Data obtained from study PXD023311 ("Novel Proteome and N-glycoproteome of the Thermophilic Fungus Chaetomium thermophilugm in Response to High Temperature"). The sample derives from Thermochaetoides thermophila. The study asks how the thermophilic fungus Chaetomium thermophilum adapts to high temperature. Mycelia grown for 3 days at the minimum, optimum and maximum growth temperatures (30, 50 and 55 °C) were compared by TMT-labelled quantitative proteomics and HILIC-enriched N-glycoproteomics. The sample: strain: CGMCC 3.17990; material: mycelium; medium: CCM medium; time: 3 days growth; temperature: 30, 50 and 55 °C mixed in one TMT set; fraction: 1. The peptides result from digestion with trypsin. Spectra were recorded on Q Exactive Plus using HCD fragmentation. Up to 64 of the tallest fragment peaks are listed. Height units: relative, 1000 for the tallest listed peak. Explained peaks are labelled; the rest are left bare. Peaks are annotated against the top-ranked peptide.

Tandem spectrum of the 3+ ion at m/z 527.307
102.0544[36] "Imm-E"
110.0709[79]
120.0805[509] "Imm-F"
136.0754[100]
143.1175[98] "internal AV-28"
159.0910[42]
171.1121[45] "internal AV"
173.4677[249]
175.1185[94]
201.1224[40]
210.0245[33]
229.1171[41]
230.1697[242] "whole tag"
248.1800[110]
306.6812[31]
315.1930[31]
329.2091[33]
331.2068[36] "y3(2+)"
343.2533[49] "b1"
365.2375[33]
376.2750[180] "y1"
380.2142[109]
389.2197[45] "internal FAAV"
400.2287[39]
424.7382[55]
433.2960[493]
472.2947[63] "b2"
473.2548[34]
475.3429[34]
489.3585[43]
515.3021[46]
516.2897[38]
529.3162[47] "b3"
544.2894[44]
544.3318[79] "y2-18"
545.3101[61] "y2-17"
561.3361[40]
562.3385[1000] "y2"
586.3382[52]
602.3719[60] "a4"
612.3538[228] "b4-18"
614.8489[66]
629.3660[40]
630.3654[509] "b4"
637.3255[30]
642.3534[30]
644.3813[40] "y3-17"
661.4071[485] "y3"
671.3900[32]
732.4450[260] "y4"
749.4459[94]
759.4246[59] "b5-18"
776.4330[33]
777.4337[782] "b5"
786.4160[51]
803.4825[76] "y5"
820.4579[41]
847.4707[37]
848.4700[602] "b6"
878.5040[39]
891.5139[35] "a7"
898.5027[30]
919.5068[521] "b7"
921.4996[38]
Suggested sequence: (tmt)-LEGTFAAVE(cam)K(tmt)
Certainty: highly likely
Competing matches: nothing close
Modifications: a TMT 6/10/11-plex tag on the N-terminus, carbamidomethylation on E9 and a TMT 6/10/11-plex tag on K10 | Elemental formula: C66[13C]8H120N14[15N]2O21 | Protein match: Neutral ceramidase (CTHT_0041230, G0SA72) | Residues: 663-672 | Species: Chaetomium thermophilum | Observed mass: 1578.899 Da